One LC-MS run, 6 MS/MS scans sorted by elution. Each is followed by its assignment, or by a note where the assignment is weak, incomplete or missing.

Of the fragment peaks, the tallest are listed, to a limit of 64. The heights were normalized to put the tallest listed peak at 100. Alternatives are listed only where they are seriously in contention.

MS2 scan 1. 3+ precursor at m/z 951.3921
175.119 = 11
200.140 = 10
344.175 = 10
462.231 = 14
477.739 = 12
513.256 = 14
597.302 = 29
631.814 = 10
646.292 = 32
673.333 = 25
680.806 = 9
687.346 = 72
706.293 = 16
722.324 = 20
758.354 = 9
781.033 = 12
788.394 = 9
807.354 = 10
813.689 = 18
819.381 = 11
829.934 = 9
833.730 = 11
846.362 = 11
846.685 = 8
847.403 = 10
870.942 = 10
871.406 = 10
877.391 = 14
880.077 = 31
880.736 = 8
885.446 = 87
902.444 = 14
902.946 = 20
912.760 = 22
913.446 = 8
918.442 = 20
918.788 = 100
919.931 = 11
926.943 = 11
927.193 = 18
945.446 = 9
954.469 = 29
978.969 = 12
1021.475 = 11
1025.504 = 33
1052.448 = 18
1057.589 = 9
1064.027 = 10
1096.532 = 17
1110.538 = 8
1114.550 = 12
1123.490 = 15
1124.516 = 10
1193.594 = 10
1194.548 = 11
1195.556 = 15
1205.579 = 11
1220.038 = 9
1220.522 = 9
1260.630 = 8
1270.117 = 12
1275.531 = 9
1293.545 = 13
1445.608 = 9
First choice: AKPAAQS(ph)EEETATS(ph)PAAS(ph)PTPQSAER
Estimated probability: 0.75
Close rivals: AKPAAQSEEET(ph)ATS(ph)PAAS(ph)PTPQSAER, probability 0.10; another sequence or form, probability 0.15
Same sequence; the site is what is uncertain.
Species: Mus musculus; Measured neutral mass: 2851.154 Da
Peak labels (top candidate): 175.119 y1, 200.140 b2, 344.175 y6²⁺, 462.231 y4, 477.739 y9-H3PO4²⁺, 513.256 y10-H3PO4²⁺, 597.302 y12-H3PO4²⁺, 646.292 y12²⁺, 680.806 y13-H3PO4²⁺, 687.346 y6, 788.394 y7, 885.446 y8, 954.469 y9-H3PO4, 1025.504 y10-H3PO4, 1052.448 y9, 1096.532 y11-H3PO4, 1123.490 y10, 1124.516 b11-H3PO4, 1193.594 y12-H3PO4, 1195.556 b12-H3PO4, 1275.531 b12-H2O, 1293.545 b12

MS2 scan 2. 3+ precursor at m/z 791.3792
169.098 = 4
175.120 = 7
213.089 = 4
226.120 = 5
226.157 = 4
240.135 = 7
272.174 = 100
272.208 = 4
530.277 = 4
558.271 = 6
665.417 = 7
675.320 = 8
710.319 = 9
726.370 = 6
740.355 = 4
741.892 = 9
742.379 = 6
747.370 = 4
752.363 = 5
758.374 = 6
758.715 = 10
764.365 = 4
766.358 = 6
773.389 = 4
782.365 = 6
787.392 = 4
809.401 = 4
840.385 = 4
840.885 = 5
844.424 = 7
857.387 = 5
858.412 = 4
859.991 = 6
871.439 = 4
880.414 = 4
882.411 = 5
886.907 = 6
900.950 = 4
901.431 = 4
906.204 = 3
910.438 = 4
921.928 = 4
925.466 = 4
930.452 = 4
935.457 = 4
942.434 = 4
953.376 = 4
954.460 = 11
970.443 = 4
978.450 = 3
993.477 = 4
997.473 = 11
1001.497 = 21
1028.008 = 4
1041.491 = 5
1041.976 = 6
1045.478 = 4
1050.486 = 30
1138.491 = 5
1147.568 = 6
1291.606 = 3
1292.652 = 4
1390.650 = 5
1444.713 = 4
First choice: GSIYHS(ph)VEGPLAVHGEGITDPR selected as M+1
Estimated probability: 0.85
Close rivals: another sequence or form, probability 0.15
Molecular formula: C100H156N29O36P; Species: Mus musculus; Measured neutral mass: 2371.116 Da (M+1 peak)
Peak labels: 175.120 y1, 213.089 int. DP, 240.135 b3-H2O, 272.174 y2, 530.277 a5, 558.271 b5, 726.370 b7-H3PO4, 758.374 p-H3PO4³⁺, 758.715 p-H3PO4³⁺+i, 764.365 b14²⁺, 787.392 y7, 844.424 y8, 857.387 b16²⁺, 942.434 b18²⁺, 953.376 b8, 1001.497 b20-H3PO4²⁺, 1041.491 b20-H2O²⁺, 1050.486 b20²⁺, 1291.606 b12, 1292.652 b13-H3PO4, 1390.650 b13

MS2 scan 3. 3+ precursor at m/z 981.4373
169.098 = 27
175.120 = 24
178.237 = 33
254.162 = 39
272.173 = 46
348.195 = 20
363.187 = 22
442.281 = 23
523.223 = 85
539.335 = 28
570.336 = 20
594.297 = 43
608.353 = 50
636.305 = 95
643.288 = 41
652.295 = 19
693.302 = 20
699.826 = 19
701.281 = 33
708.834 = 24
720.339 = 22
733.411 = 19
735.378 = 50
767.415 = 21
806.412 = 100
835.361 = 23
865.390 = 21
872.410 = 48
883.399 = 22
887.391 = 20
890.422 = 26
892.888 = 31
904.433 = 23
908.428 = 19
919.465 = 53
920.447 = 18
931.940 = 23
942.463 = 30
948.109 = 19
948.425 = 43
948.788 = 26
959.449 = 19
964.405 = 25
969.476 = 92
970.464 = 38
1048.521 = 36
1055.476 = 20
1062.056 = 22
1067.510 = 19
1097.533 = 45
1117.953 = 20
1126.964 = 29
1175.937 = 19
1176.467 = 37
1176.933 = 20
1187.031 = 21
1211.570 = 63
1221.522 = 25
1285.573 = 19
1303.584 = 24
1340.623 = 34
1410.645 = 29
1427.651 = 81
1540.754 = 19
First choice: RPVSVS(ph)PSS(ph)SQEISENQYAVIC(cam)SEK selected as M+1
Estimated probability: 0.45
Close rivals: RPVSVS(ph)PSSS(ph)QEISENQYAVIC(cam)SEK selected as M+1, probability 0.30; RPVSVS(ph)PS(ph)SSQEISENQYAVIC(cam)SEK selected as M+1, probability 0.25
Same sequence; the site is what is uncertain.
Species: Mus musculus; Measured neutral mass: 2941.290 Da (M+1 peak)
Peak labels (top candidate): 254.162 b2, 363.187 y3, 523.223 y4, 539.335 b5, 608.353 b6-H3PO4, 636.305 y5, 652.295 b12-H3PO4²⁺, 701.281 b12²⁺, 708.834 b13-H3PO4²⁺, 735.378 y6, 806.412 y7, 872.410 b8-H2O, 890.422 b8, 948.425 p-H3PO4³⁺, 959.449 b9-H3PO4, 969.476 y8, 1097.533 y9, 1211.570 y10, 1303.584 b12-H3PO4, 1340.623 y11, 1410.645 y12-NH3, 1427.651 y12, 1540.754 y13

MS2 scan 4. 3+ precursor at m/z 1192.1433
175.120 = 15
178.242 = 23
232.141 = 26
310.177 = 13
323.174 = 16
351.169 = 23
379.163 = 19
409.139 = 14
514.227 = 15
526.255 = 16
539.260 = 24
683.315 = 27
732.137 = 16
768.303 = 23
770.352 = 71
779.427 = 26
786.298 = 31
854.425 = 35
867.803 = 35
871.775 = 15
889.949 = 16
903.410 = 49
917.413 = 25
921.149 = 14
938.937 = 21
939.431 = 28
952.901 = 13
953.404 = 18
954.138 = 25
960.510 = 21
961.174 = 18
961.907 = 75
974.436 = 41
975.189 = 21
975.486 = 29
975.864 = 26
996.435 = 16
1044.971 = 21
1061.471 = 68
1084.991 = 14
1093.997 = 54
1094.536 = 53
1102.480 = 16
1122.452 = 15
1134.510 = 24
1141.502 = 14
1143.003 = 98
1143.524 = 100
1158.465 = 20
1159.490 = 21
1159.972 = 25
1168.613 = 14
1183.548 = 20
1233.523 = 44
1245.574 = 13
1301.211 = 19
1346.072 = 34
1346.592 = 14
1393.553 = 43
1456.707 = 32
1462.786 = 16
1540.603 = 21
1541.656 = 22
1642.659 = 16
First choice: SSGFYEDPSSTGGPDS(ph)PPSTFC(cam)GDSGFSGSGSYGR selected as M+1
Estimated probability: 0.80
Close rivals: another sequence or form, probability 0.20
Measured neutral mass: 3573.408 Da (M+1 peak)
Peak labels: 175.120 y1, 232.141 y2, 351.169 a4, 379.163 b4, 539.260 y5, 683.315 y7, 770.352 y8, 786.298 b7, 917.413 y9, 952.901 y19-H2O²⁺, 953.404 y19-H2O²⁺+i, 961.907 y19²⁺, 974.436 y10, 1061.471 y11, 1158.465 b11, 1159.490 y24-H3PO4²⁺, 1233.523 y13, 1393.553 y14

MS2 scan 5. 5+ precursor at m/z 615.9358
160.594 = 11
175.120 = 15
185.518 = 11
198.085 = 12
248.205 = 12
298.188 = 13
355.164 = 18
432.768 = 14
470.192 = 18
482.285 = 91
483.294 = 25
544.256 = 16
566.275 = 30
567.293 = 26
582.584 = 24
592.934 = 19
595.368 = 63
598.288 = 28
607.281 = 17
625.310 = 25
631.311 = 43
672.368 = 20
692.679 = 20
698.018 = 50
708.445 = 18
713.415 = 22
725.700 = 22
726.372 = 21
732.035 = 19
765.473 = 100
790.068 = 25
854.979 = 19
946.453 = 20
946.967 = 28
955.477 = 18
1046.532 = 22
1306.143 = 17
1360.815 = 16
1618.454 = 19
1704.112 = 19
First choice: KT(ph)YLHPIRHPSLPDSSLSTVGILGLHR selected as M+1
Estimated probability: 0.45
Close rivals: KTYLHPIRHPS(ph)LPDSSLSTVGILGLHR selected as M+1, probability 0.30; KTY(ph)LHPIRHPSLPDSSLSTVGILGLHR selected as M+1, probability 0.05; another sequence or form, probability 0.20
Same sequence; the site is what is uncertain.
Measured neutral mass: 3074.643 Da (M+1 peak)
Peak labels (top candidate): 175.120 y1, 298.188 y5²⁺, 432.768 y8²⁺, 482.285 y4, 483.294 y9²⁺, 595.368 y5, 708.445 y6, 713.415 b12-H3PO4²⁺, 765.473 y7, 946.453 b16-H2O²⁺, 946.967 b16-NH3²⁺, 955.477 b16²⁺, 1046.532 b18-H2O²⁺

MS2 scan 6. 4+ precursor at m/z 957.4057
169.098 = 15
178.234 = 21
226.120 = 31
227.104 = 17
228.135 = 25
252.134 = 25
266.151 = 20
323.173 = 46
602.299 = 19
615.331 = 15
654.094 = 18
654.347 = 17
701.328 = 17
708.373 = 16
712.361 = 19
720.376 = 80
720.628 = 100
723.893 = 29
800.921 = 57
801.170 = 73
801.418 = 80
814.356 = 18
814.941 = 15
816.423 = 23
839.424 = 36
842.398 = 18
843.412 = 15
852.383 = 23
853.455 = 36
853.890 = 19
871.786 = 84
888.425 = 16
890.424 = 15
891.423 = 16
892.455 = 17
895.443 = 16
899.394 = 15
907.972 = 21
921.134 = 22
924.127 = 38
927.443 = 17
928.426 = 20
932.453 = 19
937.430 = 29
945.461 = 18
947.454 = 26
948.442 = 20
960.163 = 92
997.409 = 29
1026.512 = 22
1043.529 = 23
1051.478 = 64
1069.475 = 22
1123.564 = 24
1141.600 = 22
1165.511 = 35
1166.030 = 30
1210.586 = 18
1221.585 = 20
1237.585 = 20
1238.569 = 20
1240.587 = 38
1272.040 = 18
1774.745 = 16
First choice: GPQQDS(ph)DSDDGEALGGNPMVAGFQDDVDIEDQTHGK selected as M+2
Estimated probability: 0.30
Close rivals: GPQQDSDS(ph)DDGEALGGNPMVAGFQDDVDIEDQTHGK selected as M+2, probability 0.25; another sequence or form, probability 0.45
Same sequence; the site is what is uncertain.
Measured neutral mass: 3825.594 Da (M+2 peak)
Peak labels (top candidate): 701.328 y19³⁺, 814.356 y7, 852.383 y15²⁺, 927.443 y8, 928.426 y17-H2O²⁺, 937.430 y17²⁺, 1051.478 y19²⁺, 1165.511 y22²⁺, 1238.569 y11-H2O

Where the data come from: The material is from Mus musculus. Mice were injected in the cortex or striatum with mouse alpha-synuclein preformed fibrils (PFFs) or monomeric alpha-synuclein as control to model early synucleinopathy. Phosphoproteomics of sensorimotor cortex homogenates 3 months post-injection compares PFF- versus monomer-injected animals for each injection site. Sample details: strain: C57; material: sensorimotor cortex homogenate; treatment: alpha-synuclein preformed fibrils; time: 3 months post-injection; extract: phosphopeptide enrichment (PolyMAC). Digestion enzyme: trypsin. Instrument and fragmentation method: Orbitrap Fusion Lumos, HCD.